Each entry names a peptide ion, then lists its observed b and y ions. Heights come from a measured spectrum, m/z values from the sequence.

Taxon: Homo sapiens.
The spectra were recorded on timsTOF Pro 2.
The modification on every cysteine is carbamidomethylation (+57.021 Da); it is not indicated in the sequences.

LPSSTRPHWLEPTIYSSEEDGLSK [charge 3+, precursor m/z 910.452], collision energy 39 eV
mz:404.250, intensity:94.73, annotation:y4
mz:438.738, intensity:85.16, annotation:b8^2
mz:476.217, intensity:16.27, annotation:y9^2
mz:531.778, intensity:63.13, annotation:b9^2
mz:588.320, intensity:73.68, annotation:b10^2
mz:642.357, intensity:31.57, annotation:b6
mz:648.320, intensity:65.09, annotation:y6
mz:652.841, intensity:90.43, annotation:b11^2
mz:751.891, intensity:5.26, annotation:b13^2
mz:777.362, intensity:63.62, annotation:y7
mz:808.433, intensity:68.90, annotation:b14^2
mz:864.395, intensity:64.11, annotation:y8
mz:876.469, intensity:44.97, annotation:b8
mz:889.965, intensity:100.00, annotation:b15^2
mz:933.481, intensity:37.33, annotation:b16^2
mz:951.427, intensity:32.54, annotation:y9
mz:1062.548, intensity:49.29, annotation:b9
mz:1175.632, intensity:11.96, annotation:b10
mz:1304.675, intensity:33.96, annotation:b11
mz:1425.674, intensity:38.28, annotation:y13

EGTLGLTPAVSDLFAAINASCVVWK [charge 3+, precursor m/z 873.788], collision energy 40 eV
mz:288.119, intensity:27.92, annotation:b3
mz:333.192, intensity:60.06, annotation:y2
mz:401.203, intensity:38.62, annotation:b4
mz:432.261, intensity:50.00, annotation:y3
mz:458.225, intensity:58.76, annotation:b5
mz:531.329, intensity:36.04, annotation:y4
mz:538.781, intensity:45.11, annotation:y9^2
mz:571.309, intensity:100.00, annotation:b6
mz:609.819, intensity:68.51, annotation:y11^2
mz:672.356, intensity:46.74, annotation:b7
mz:691.360, intensity:32.78, annotation:y5
mz:769.409, intensity:22.40, annotation:b8
mz:778.392, intensity:74.66, annotation:y6
mz:797.408, intensity:37.98, annotation:y14^2
mz:840.446, intensity:18.83, annotation:b9
mz:849.429, intensity:30.52, annotation:y7
mz:939.515, intensity:43.82, annotation:b10
mz:963.472, intensity:43.17, annotation:y8
mz:974.503, intensity:25.32, annotation:y18^2
mz:1025.027, intensity:48.37, annotation:y19^2
mz:1076.556, intensity:19.80, annotation:y9
mz:1141.573, intensity:42.84, annotation:b12
mz:1147.593, intensity:32.78, annotation:y10
mz:1218.630, intensity:18.50, annotation:y11
mz:1254.658, intensity:31.83, annotation:b13
mz:1401.726, intensity:29.86, annotation:b14

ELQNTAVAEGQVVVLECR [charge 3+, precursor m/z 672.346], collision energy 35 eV
mz:335.150, intensity:25.46, annotation:y2
mz:371.193, intensity:34.59, annotation:b3
mz:464.192, intensity:23.60, annotation:y3
mz:577.276, intensity:25.20, annotation:y4
mz:586.283, intensity:33.79, annotation:b5
mz:657.320, intensity:55.52, annotation:b6
mz:676.345, intensity:78.81, annotation:y5
mz:715.377, intensity:39.94, annotation:y13^2
mz:756.389, intensity:24.94, annotation:b7
mz:775.413, intensity:100.00, annotation:y6
mz:827.426, intensity:27.08, annotation:b8
mz:874.482, intensity:62.99, annotation:y7
mz:956.468, intensity:12.34, annotation:b9
mz:1002.540, intensity:36.99, annotation:y8
mz:1013.490, intensity:30.57, annotation:b10
mz:1059.562, intensity:42.09, annotation:y9
mz:1141.548, intensity:29.76, annotation:b11
mz:1188.604, intensity:14.21, annotation:y10
mz:1240.617, intensity:35.40, annotation:b12
mz:1259.641, intensity:25.20, annotation:y11

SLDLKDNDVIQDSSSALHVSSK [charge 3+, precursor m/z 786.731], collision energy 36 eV
mz:321.177, intensity:100.00, annotation:y3
mz:420.245, intensity:45.95, annotation:y4
mz:429.234, intensity:44.48, annotation:b4
mz:458.248, intensity:26.10, annotation:y9^2
mz:500.751, intensity:48.17, annotation:b9^2
mz:501.764, intensity:65.43, annotation:y10^2
mz:557.293, intensity:73.88, annotation:b10^2
mz:557.304, intensity:43.02, annotation:y5
mz:623.307, intensity:71.34, annotation:y12^2
mz:670.388, intensity:19.85, annotation:y6
mz:672.356, intensity:50.00, annotation:b6
mz:679.849, intensity:69.87, annotation:y13^2
mz:729.383, intensity:59.18, annotation:y14^2
mz:741.425, intensity:34.18, annotation:y7
mz:786.897, intensity:4.04, annotation:y15^2
mz:828.457, intensity:34.94, annotation:y8
mz:901.426, intensity:50.00, annotation:b8
mz:901.432, intensity:38.60, annotation:y17^2
mz:901.444, intensity:28.32, annotation:b17^2
mz:915.489, intensity:75.39, annotation:y9
mz:1000.495, intensity:86.04, annotation:b9
mz:1002.521, intensity:43.75, annotation:y10
mz:1079.535, intensity:39.33, annotation:y20^2
mz:1106.540, intensity:37.50, annotation:b21^2
mz:1113.579, intensity:50.39, annotation:b10
mz:1117.548, intensity:32.35, annotation:y11
mz:1245.607, intensity:42.29, annotation:y12
mz:1358.691, intensity:35.30, annotation:y13

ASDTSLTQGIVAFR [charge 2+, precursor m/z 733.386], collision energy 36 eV
mz:322.187, intensity:66.21, annotation:y2
mz:375.151, intensity:74.66, annotation:b4
mz:393.224, intensity:69.38, annotation:y3
mz:462.183, intensity:47.53, annotation:b5
mz:492.293, intensity:40.14, annotation:y4
mz:575.267, intensity:32.03, annotation:b6
mz:605.377, intensity:86.28, annotation:y5
mz:662.398, intensity:100.00, annotation:y6
mz:676.315, intensity:51.42, annotation:b7
mz:790.457, intensity:94.73, annotation:y7
mz:804.373, intensity:33.45, annotation:b8
mz:861.395, intensity:29.93, annotation:b9
mz:891.505, intensity:77.83, annotation:y8
mz:974.479, intensity:40.84, annotation:b10
mz:1004.589, intensity:34.16, annotation:y9
mz:1073.547, intensity:22.18, annotation:b11
mz:1091.621, intensity:44.02, annotation:y10
mz:1144.584, intensity:30.64, annotation:b12
mz:1192.668, intensity:27.12, annotation:y11

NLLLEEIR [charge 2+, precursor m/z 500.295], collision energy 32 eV
mz:288.203, intensity:58.69, annotation:y2
mz:341.218, intensity:21.85, annotation:b3
mz:417.246, intensity:29.05, annotation:y3
mz:546.288, intensity:23.66, annotation:y4
mz:659.372, intensity:100.00, annotation:y5
mz:772.456, intensity:65.14, annotation:y6
mz:885.540, intensity:1.65, annotation:y7

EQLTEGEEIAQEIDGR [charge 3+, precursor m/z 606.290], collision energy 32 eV
mz:347.167, intensity:49.10, annotation:y3
mz:460.251, intensity:100.00, annotation:y4
mz:515.762, intensity:47.63, annotation:y9^2
mz:589.294, intensity:38.18, annotation:y5
mz:601.283, intensity:9.82, annotation:b5
mz:658.304, intensity:77.44, annotation:b6
mz:717.353, intensity:39.28, annotation:y6
mz:787.347, intensity:43.63, annotation:b7
mz:788.390, intensity:79.64, annotation:y7
mz:901.474, intensity:25.83, annotation:y8
mz:916.389, intensity:76.37, annotation:b8
mz:1030.516, intensity:23.28, annotation:y9
mz:1216.580, intensity:4.00, annotation:y11

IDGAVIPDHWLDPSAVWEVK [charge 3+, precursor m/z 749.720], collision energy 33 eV
mz:357.177, intensity:71.09, annotation:b4
mz:456.245, intensity:60.30, annotation:b5
mz:561.303, intensity:100.00, annotation:y4
mz:569.329, intensity:42.65, annotation:b6
mz:665.346, intensity:84.81, annotation:y11^2
mz:731.409, intensity:40.70, annotation:y6
mz:818.441, intensity:67.14, annotation:y7
mz:839.915, intensity:95.12, annotation:y14^2
mz:896.457, intensity:91.16, annotation:y15^2
mz:915.493, intensity:40.19, annotation:y8
mz:945.991, intensity:79.39, annotation:y16^2
mz:1010.020, intensity:52.44, annotation:y18^2
mz:1030.520, intensity:69.63, annotation:y9
mz:1067.534, intensity:60.79, annotation:y19^2
mz:1104.547, intensity:49.51, annotation:b10

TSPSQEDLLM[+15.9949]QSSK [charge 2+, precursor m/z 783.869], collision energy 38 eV
mz:321.177, intensity:56.30, annotation:y3
mz:596.271, intensity:100.00, annotation:y5
mz:630.273, intensity:58.84, annotation:b6
mz:709.355, intensity:49.10, annotation:y6
mz:745.300, intensity:41.53, annotation:b7
mz:822.439, intensity:37.92, annotation:y7
mz:858.384, intensity:32.50, annotation:b8
mz:971.468, intensity:40.06, annotation:b9
mz:1066.509, intensity:40.06, annotation:y9
mz:1194.567, intensity:44.41, annotation:y10
mz:1378.652, intensity:9.39, annotation:y12

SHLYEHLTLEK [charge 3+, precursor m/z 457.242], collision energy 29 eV
mz:225.098, intensity:41.38, annotation:b2
mz:276.155, intensity:31.79, annotation:y2
mz:338.182, intensity:38.35, annotation:b3
mz:370.719, intensity:100.00, annotation:y6^2
mz:384.177, intensity:3.01, annotation:b6^2
mz:440.719, intensity:3.01, annotation:b7^2
mz:490.287, intensity:38.62, annotation:y4
mz:491.243, intensity:50.39, annotation:b8^2
mz:501.246, intensity:47.12, annotation:b4
mz:547.785, intensity:56.98, annotation:b9^2
mz:573.314, intensity:36.72, annotation:y9^2
mz:603.371, intensity:61.91, annotation:y5
mz:612.306, intensity:37.82, annotation:b10^2
mz:630.288, intensity:55.32, annotation:b5
mz:740.430, intensity:30.69, annotation:y6
mz:767.347, intensity:32.06, annotation:b6
mz:869.473, intensity:16.16, annotation:y7
mz:1032.536, intensity:14.25, annotation:y8

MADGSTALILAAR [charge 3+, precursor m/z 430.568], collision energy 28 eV
mz:317.193, intensity:22.30, annotation:y3
mz:375.133, intensity:15.89, annotation:b4
mz:430.277, intensity:100.00, annotation:y4
mz:543.361, intensity:16.47, annotation:y5
mz:544.309, intensity:5.69, annotation:y11^2
mz:634.250, intensity:13.56, annotation:b7
mz:656.445, intensity:9.19, annotation:y6
mz:747.334, intensity:17.64, annotation:b8

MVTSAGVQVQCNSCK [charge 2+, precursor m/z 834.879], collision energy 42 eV
mz:231.116, intensity:58.59, annotation:b2
mz:332.164, intensity:50.49, annotation:b3
mz:419.196, intensity:60.11, annotation:b4
mz:508.218, intensity:60.60, annotation:y4
mz:547.254, intensity:74.22, annotation:b6
mz:646.323, intensity:59.62, annotation:b7
mz:668.249, intensity:100.00, annotation:y5
mz:774.381, intensity:66.65, annotation:b8
mz:796.308, intensity:43.43, annotation:y6
mz:873.450, intensity:56.05, annotation:b9
mz:895.376, intensity:47.97, annotation:y7
mz:1023.435, intensity:72.71, annotation:y8
mz:1179.525, intensity:39.89, annotation:y10
mz:1250.562, intensity:35.35, annotation:y11
mz:1275.582, intensity:53.03, annotation:b12
mz:1337.594, intensity:45.46, annotation:y12
mz:1438.641, intensity:67.68, annotation:y13

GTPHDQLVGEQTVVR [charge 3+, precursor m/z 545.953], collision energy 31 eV
mz:373.256, intensity:48.54, annotation:y3
mz:375.182, intensity:52.78, annotation:b7^2
mz:474.303, intensity:23.13, annotation:y4
mz:508.215, intensity:30.30, annotation:b5
mz:602.362, intensity:49.51, annotation:y5
mz:636.274, intensity:22.47, annotation:b6
mz:731.405, intensity:18.90, annotation:y6
mz:749.358, intensity:100.00, annotation:b7
mz:788.426, intensity:64.84, annotation:y7
mz:848.426, intensity:27.37, annotation:b8
mz:905.448, intensity:25.42, annotation:b9

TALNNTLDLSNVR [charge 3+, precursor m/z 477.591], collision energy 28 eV
mz:388.230, intensity:56.84, annotation:y3
mz:400.219, intensity:32.25, annotation:b4
mz:475.262, intensity:87.01, annotation:y4
mz:514.262, intensity:29.22, annotation:b5
mz:573.299, intensity:19.03, annotation:y10^2
mz:588.346, intensity:53.61, annotation:y5
mz:615.310, intensity:41.99, annotation:b6
mz:665.360, intensity:50.83, annotation:y12^2
mz:703.373, intensity:100.00, annotation:y6
mz:728.394, intensity:19.26, annotation:b7
mz:816.457, intensity:52.44, annotation:y7
mz:843.421, intensity:19.26, annotation:b8
mz:917.505, intensity:26.22, annotation:y8